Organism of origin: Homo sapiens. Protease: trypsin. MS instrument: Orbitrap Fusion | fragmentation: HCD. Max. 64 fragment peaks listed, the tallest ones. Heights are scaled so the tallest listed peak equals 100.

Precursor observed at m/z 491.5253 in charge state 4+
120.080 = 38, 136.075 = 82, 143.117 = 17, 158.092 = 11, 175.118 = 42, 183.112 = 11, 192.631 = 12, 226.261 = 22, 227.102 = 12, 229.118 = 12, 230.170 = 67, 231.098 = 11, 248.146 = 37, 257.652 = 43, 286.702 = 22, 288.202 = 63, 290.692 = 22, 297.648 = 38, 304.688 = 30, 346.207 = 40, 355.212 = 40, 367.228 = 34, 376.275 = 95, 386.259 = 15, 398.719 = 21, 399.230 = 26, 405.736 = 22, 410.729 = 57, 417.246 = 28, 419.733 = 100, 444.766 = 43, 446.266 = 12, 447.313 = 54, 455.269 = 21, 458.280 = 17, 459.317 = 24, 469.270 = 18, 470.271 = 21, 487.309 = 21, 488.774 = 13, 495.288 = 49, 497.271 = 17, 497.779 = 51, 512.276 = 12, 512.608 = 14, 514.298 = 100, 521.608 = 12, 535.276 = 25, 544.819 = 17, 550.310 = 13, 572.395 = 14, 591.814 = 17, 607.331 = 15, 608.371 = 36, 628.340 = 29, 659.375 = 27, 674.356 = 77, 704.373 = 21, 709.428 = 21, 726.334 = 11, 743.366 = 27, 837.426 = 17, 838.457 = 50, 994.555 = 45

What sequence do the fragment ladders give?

The neutral mass calculated from the precursor m/z 491.5253 and charge 4+ is 1962.072 Da.

From the C-terminus, the y series, with water plus one proton (19.018) as its origin:
y1 175.118: +156.100 = R
y2 288.202: +113.084 = L/I
y3 417.246: +129.044 = E
y4 514.298: +97.052 = P
y5 628.340: +114.042 = N
y6 743.366: +115.026 = D
Step from the last y ion to MH+: 1219.71 = a stretch of undetermined residues

b series, N-terminal end first, starting from the mass of a proton (1.007):
b1 367.228: +366.221 = H with the terminal +229.16
b2 495.288: +128.060 = Q
b3 608.371: +113.083 = L/I
b5 838.457: +230.086 = maybe E + T; order not shown
b 994.555: +156.098 = maybe R, or G + V; order not shown

From b 994.555, y 743.366 and the neutral mass: 226.17 = a mass that would fit L/I + L/I

Sequence with mass gaps: (tmt)-HQL[230.086 Da][156.098 Da][226.17 Da]DNPELR. L = Leu or Ile.

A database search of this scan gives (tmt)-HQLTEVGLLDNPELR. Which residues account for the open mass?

230.086 Da is TE, whose residues add up to 230.090.
156.098 Da is VG, whose residues add up to 156.090.
226.17 Da is LL, whose residues add up to 226.168.
Peptide mass: 1962.074 Da (calculated).

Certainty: secure, 99%
Peak labels: 175.118 y1; 288.202 y2; 417.246 y3; 514.298 y4; 257.652 y4^2+; 628.340 y5; 743.366 y6; 367.228 b1; 495.288 b2; 248.146 b2^2+; 608.371 b3; 304.688 b3^2+; 355.212 b4^2+; 838.457 b5; 419.733 b5^2+; 469.270 b6^2+; 994.555 b7; 497.779 b7^2+; 158.092 y1-17; 399.230 y3-18; 497.271 y4-17; 726.334 y6-17; 346.207 b4-18^2+; 410.729 b5-18^2+; 488.774 b7-18^2+; 659.375 b10-18^2+; 227.102 internal PE; 229.118 internal EV; 231.098 internal TE; 230.170 whole tag